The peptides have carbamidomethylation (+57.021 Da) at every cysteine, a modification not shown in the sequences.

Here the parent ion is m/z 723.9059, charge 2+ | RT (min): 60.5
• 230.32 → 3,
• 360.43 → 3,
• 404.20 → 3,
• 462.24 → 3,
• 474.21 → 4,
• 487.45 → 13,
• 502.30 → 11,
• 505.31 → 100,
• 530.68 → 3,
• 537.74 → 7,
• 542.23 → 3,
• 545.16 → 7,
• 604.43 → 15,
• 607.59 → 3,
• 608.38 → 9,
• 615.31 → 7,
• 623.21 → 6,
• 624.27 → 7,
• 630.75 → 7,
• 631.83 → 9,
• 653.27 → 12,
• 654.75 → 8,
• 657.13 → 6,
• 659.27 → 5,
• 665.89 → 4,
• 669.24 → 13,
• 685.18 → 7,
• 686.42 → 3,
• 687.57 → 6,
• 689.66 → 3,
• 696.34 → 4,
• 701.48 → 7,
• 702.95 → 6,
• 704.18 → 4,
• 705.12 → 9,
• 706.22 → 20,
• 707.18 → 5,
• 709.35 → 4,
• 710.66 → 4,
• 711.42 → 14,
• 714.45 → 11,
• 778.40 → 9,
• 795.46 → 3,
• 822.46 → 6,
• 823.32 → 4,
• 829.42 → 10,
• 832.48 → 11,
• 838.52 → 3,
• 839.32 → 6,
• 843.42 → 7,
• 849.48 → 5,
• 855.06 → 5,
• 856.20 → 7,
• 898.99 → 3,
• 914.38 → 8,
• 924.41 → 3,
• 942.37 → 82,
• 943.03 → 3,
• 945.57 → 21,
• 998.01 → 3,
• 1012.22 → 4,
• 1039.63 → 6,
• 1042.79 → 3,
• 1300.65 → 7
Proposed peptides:
1. LAFGIIDLVPTCK (99%)
PTMs: only the fixed ones | Molecular formula: C67H111N15O18S | Share of listed intensity explained: 49% | Cleavages seen: 7 of 12 | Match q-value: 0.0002 | Precursor neutral mass: 1445.797 Da
Annotated peaks:
• 230.32 → 3 unknown,
• 360.43 → 3 unknown,
• 404.20 → 3 unknown,
• 462.24 → 3 unknown,
• 474.21 → 4 a5,
• 487.45 → 13 y4-H2O,
• 502.30 → 11 b5,
• 505.31 → 100 y4,
• 530.68 → 3 unknown,
• 537.74 → 7 unknown,
• 542.23 → 3 unknown,
• 545.16 → 7 unknown,
• 604.43 → 15 y5,
• 607.59 → 3 unknown,
• 608.38 → 9 unknown,
• 615.31 → 7 b6,
• 623.21 → 6 unknown,
• 624.27 → 7 unknown,
• 630.75 → 7 unknown,
• 631.83 → 9 y11²⁺,
• 653.27 → 12 unknown,
• 654.75 → 8 unknown,
• 657.13 → 6 unknown,
• 659.27 → 5 unknown,
• 665.89 → 4 unknown,
• 669.24 → 13 unknown,
• 685.18 → 7 unknown,
• 686.42 → 3 unknown,
• 687.57 → 6 unknown,
• 689.66 → 3 unknown,
• 696.34 → 4 unknown,
• 701.48 → 7 unknown,
• 702.95 → 6 unknown,
• 704.18 → 4 unknown,
• 705.12 → 9 unknown,
• 706.22 → 20 unknown,
• 707.18 → 5 unknown,
• 709.35 → 4 unknown,
• 710.66 → 4 unknown,
• 711.42 → 14 unknown,
• 714.45 → 11 unknown,
• 778.40 → 9 unknown,
• 795.46 → 3 unknown,
• 822.46 → 6 unknown,
• 823.32 → 4 unknown,
• 829.42 → 10 unknown,
• 832.48 → 11 y7,
• 838.52 → 3 unknown,
• 839.32 → 6 unknown,
• 843.42 → 7 b8,
• 849.48 → 5 unknown,
• 855.06 → 5 unknown,
• 856.20 → 7 unknown,
• 898.99 → 3 unknown,
• 914.38 → 8 unknown,
• 924.41 → 3 unknown,
• 942.37 → 82 b9,
• 943.03 → 3 unknown,
• 945.57 → 21 y8,
• 998.01 → 3 unknown,
• 1012.22 → 4 unknown,
• 1039.63 → 6 b10,
• 1042.79 → 3 unknown,
• 1300.65 → 7 b12

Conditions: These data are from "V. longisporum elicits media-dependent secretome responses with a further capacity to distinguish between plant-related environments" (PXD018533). The sample was obtained from Verticillium longisporum. Conditions of this sample: strain: Vl43; material: culture supernatant (exoproteome); medium: simulated xylem medium; time: 4 days in test medium after 4 days pre-culture. Cleavage enzyme: trypsin. Instrument = LTQ Orbitrap Velos; fragmentation = CID. The fragment scans are low resolution (about ±0.5 m/z).